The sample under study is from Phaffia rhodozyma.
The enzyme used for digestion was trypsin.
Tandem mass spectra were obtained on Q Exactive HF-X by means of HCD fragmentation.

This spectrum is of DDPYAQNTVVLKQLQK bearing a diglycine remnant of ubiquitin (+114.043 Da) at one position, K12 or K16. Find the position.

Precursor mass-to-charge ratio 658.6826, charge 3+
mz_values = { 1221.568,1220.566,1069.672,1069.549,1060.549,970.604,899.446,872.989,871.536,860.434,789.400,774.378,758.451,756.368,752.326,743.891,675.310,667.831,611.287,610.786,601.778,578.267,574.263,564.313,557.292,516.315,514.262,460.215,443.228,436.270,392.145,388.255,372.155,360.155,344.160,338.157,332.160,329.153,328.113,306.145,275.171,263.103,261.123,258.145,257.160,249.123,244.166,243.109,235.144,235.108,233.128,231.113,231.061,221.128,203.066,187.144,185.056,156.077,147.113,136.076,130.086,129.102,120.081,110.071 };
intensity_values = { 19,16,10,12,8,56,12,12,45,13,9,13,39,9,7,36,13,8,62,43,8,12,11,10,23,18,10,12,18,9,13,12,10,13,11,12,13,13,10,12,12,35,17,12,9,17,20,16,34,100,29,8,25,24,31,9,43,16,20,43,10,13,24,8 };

Ion(s) y1 at 147.113, y2 at 275.171 and y4 at 516.315: match for K12, no match for K16. Site = K12; peptide = DDPYAQNTVVLK[GG]QLQK.

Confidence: 99%
Fragment matches: 129.10 y1-H2O | 130.09 y1-NH3 | 136.08 Imm-Y | 147.11 y1 | 203.07 a2 | 231.06 b2 | 257.16 y2-H2O | 258.15 y2-NH3 | 275.17 y2 | 328.11 b3 | 332.16 internal-PYA | 388.26 y3 | 436.27 y6 2+ | 443.23 internal-QNTV | 516.32 y4 | 574.26 internal-PYAQN | 675.31 internal-PYAQNT | 758.45 y5 | 871.54 y6 | 970.60 y7 | 1069.67 y8